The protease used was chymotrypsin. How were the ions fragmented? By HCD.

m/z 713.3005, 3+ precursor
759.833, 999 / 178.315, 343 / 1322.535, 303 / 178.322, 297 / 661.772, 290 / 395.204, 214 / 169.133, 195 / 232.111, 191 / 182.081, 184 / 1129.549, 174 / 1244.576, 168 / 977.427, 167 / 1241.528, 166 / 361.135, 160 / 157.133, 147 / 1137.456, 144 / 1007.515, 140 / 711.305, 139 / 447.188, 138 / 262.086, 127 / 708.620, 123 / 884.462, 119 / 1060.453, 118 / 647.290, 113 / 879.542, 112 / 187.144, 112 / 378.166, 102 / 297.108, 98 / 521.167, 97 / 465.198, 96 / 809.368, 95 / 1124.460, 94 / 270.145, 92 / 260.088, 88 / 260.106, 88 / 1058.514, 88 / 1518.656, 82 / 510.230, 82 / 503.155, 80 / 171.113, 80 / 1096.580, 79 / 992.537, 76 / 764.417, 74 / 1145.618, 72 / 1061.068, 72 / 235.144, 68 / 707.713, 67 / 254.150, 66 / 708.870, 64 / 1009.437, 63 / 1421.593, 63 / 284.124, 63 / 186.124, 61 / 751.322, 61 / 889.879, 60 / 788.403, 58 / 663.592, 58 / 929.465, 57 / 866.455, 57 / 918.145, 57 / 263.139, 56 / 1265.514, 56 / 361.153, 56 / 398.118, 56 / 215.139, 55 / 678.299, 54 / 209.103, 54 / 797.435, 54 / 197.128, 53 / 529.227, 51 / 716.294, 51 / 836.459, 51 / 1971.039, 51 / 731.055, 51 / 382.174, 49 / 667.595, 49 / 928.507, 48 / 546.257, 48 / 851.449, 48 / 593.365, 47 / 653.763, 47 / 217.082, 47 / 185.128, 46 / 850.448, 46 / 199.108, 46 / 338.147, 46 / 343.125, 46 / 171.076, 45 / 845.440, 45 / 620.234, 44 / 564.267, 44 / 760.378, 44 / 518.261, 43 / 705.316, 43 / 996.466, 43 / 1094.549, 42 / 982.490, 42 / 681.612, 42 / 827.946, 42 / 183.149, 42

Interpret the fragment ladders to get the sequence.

The precursor, m/z 713.3005 with charge state 3+, has neutral mass 2136.880 Da.

y ladder (C-terminus first), start = water + proton (19.018):
y1 182.081: +163.063 = Y
y3 395.204: +213.123 = a gap that may be G + R, or N + V (this step gives no order)
y4 510.230: +115.026 = D
y5 647.290: +137.060 = H
y6 760.378: +113.088 = L/I
y8 977.427: +217.049 = a gap that may be C(+57.02) + G (this step gives no order)
y9 1137.456: +160.029 = C(+57.02)
y10 1265.514: +128.058 = Q
y11 1322.535: +57.021 = G
y12 1421.593: +99.058 = V
y13 1518.656: +97.063 = P
Final y -> MH+: 619.23 = unidentified residues

Stepping through the b ions from the N-terminus, beginning from a proton (1.007):
b 260.088: +259.081 = a gap that may be C(+57.02) + V, or M + Q (this step gives no order)
b 361.135: +101.047 = T
b 521.167: +160.032 = C(+57.02)
b 620.234: +99.067 = V

These steps get as far as [259.081 Da]TC[Carbamidomethyl]VPVGQC[Carbamidomethyl][217.049 Da]LHD[213.123 Da]Y, leaving the gaps open. Each L may be isoleucine.

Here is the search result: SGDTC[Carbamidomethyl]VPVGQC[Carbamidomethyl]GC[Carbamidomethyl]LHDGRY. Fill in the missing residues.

- SGD: calculated 259.080, observed 259.081
- GC[Carbamidomethyl]: calculated 217.052, observed 217.049
- GR: calculated 213.123, observed 213.123
Total: 2136.878 Da calculated, 2136.880 Da from the precursor.

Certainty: 0.99
Fragment assignments: 759.833 y13^2 | 1322.535 y11 | 661.772 y11^2 | 395.204 y3 | 182.081 y1 | 977.427 y8 | 361.135 b4 | 1137.456 y9 | 711.305 y12^2 | 647.290 y5 | 521.167 b5 | 809.368 y14^2 | 260.088 b3 | 1518.656 y13 | 510.230 y4 | 503.155 b5-H2O | 254.150 internal PVG | 1421.593 y12 | 751.322 y13-NH3^2 | 1265.514 y10 | 361.153 internal TC[Carbamidomethyl]V | 343.125 b4-H2O | 620.234 b6 | 760.378 y6